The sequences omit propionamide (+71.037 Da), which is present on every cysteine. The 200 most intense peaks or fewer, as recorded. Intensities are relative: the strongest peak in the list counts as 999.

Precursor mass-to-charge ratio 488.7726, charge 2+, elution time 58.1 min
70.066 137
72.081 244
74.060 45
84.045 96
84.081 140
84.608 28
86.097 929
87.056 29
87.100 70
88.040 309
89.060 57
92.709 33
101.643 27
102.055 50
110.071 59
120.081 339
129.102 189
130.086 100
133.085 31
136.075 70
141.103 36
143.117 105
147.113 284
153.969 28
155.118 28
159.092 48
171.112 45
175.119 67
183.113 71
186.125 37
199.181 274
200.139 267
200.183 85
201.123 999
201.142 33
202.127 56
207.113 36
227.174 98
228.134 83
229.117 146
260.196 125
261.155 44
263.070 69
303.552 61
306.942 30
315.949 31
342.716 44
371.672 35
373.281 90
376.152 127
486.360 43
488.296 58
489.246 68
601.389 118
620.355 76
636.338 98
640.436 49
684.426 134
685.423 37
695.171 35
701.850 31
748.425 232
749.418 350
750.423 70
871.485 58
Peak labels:
147.113 → y1
260.196 → y2
373.281 → y3
486.360 → y4
601.389 → y5
748.425 → y6
229.117 → b2
376.152 → b3
129.102 → y1-18
130.086 → y1-17
684.426 → y6-64
88.040 → a1
201.123 → a2
199.181 → II-28 internal
227.174 → II internal
263.070 → M[Oxidation]D internal
84.081 → Imm-K-17
86.097 → Imm-L/I
87.100 → Imm-L/I M+1
200.183 → II-28 internal M+1
202.127 → a2 M+1
685.423 → y6-64 M+1
Matches:
1. DIM[Oxidation]DIIIK | 99%
Modifications: oxidation on M3
Formula: C43H77N9O14S
Calculated monoisotopic mass: 975.5311 Da
Species: Bos taurus

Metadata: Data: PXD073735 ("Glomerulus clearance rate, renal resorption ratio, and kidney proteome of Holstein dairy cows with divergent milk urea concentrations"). The specimen is from Bos taurus. Experimental condition: strain: German Holstein; material: kidney cortex and medulla; medium: total mixed ration, 15% crude protein. The sample was digested using trypsin. Which instrument? Q Exactive HF.